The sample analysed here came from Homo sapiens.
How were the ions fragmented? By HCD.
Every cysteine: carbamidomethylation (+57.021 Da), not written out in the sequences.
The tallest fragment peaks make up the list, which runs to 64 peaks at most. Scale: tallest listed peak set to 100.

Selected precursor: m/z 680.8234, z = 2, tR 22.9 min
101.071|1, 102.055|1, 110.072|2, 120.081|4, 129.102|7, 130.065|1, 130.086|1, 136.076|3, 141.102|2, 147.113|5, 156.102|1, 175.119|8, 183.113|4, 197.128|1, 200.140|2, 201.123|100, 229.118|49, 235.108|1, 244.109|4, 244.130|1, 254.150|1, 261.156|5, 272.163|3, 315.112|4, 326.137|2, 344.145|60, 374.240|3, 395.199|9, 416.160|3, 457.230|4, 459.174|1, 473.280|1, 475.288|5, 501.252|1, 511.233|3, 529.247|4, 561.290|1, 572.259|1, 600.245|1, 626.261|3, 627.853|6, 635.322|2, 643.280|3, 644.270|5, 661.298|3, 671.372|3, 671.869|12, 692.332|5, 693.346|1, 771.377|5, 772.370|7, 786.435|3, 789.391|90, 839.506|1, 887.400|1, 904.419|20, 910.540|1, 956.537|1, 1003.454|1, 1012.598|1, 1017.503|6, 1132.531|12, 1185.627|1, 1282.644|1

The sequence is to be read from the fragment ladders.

The neutral mass calculated from the precursor m/z 680.8234 and charge 2+ is 1359.632 Da.

Start at 19.018 (water plus a proton) and follow the y series from the C-terminus:
y1 147.113: +128.095 = K
y2 261.156: +114.043 = N
y3 374.240: +113.084 = L/I
y4 475.288: +101.048 = T
y5 635.322: +160.034 = C(+57.02)
y7 789.391: +154.069 = maybe G + P; order not shown
y8 904.419: +115.028 = D
y9 1017.503: +113.084 = L/I
y10 1132.531: +115.028 = D
Subtracting the last y ion from MH+: 228.11 = maybe D + L/I, or E + V, or M + P; order not shown

The b series goes from the N-terminus, and its starting value is a proton (1.007):
b2 229.118: +228.111 = maybe D + L/I, or E + V, or M + P; order not shown
b3 344.145: +115.027 = D
b4 457.230: +113.085 = L/I
b5 572.259: +115.029 = D

Putting the steps together: [228.111]DLD[154.069]CTLNK. This is not a full sequence. L is written for L/I.

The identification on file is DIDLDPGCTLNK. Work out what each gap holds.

DI weighs 228.111, for the gap of 228.111.
PG weighs 154.074, for the gap of 154.069.
The whole peptide comes to 1359.634 Da, against 1359.632 measured.

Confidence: 99%
Fragment assignments: 147.11 y1, 261.16 y2, 374.24 y3, 475.29 y4, 635.32 y5, 789.39 y7, 395.20 y7²⁺, 904.42 y8, 1017.50 y9, 1132.53 y10, 229.12 b2, 344.15 b3, 457.23 b4, 572.26 b5, 129.10 y1-H2O, 130.09 y1-NH3, 244.13 y2-NH3, 771.38 y7-H2O, 772.37 y7-NH3, 887.40 y8-NH3, 326.14 b3-H2O, 201.12 a2, 315.11 int. PGC, 416.16 int. PGCT, 529.25 int. PGCTL